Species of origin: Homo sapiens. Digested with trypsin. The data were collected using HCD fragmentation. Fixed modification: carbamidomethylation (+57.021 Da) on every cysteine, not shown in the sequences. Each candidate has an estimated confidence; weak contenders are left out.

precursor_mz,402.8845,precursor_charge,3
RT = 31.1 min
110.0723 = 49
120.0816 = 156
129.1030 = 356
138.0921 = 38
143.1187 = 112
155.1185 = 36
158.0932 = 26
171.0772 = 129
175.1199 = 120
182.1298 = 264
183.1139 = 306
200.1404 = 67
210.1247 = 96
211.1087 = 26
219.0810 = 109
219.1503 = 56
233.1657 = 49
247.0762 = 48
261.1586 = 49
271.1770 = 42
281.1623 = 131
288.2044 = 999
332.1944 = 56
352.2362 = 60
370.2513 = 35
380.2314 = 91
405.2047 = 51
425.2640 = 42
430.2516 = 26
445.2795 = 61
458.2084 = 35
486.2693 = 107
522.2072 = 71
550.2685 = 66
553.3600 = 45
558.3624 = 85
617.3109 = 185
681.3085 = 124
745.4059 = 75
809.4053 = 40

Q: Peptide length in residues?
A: 10 residues long.

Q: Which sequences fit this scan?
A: QVAVKMM(ox)DLR - 95%

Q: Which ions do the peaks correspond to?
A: {"288.2044": "y(2)", "617.3109": "y(5)-CH4SO", "281.1623": "b(3)-H2O", "681.3085": "y(5)", "175.1199": "y(1)", "486.2693": "y(4)-CH4SO", "210.1247": "b(2)-H2O", "380.2314": "b(4)-H2O", "745.4059": "y(6)-CH4SO", "522.2072": "internal KMM(ox)D", "200.1404": "a(2)", "550.2685": "y(4)", "405.2047": "y(6)^2+", "271.1770": "a(3)", "809.4053": "y(6)", "158.0932": "y(1)-NH3", "211.1087": "b(2)-NH3", "430.2516": "internal AVKM"}

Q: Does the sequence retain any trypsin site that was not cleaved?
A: 1, after K5.